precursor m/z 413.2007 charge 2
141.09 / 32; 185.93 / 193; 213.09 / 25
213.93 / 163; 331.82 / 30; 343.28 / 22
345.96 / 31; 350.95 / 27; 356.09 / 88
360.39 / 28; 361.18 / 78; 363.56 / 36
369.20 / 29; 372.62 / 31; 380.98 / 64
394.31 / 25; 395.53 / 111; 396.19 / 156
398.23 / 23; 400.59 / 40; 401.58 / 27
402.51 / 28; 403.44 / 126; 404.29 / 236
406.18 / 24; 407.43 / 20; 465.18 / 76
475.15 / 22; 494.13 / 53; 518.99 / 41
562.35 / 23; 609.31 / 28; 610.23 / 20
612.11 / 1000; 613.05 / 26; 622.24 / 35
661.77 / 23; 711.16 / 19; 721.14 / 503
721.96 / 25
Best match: NVM(ox)NFGK - firm
Mods: oxidation on M3 | Calculated monoisotopic mass: 824.3851 Da | Error: +2.1 ppm | Explained intensity: 53% | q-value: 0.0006 | Protein: ATP-dependent zinc metalloprotease FtsH (ftsH, A0A2T5IPB1) | Position in protein: 169-175 | Organism: Trichococcus patagoniensis
Ion assignments: y5 (612.11); precursor-H2O^2+ (404.29); a2 or y2-H2O (185.93); b2 (213.93); y6^2+ (356.09); b3 (361.18); y4 (465.18); b5 (622.24); y5 iso1 (613.05); b4 (475.15)

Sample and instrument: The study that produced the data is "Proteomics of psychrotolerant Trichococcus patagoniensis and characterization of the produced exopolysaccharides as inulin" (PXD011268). organism=Trichococcus patagoniensis. Recorded for this sample: strain: DSM 18806T; material: cells; treatment: growth at 30 °C; extract: French press lysate, in-gel tryptic digest; fraction: gel slice a. Peptides were produced with trypsin as the protease. MS2 spectra: CID, acquired on LTQ Orbitrap. The fragment scans are low resolution (about ±0.5 m/z).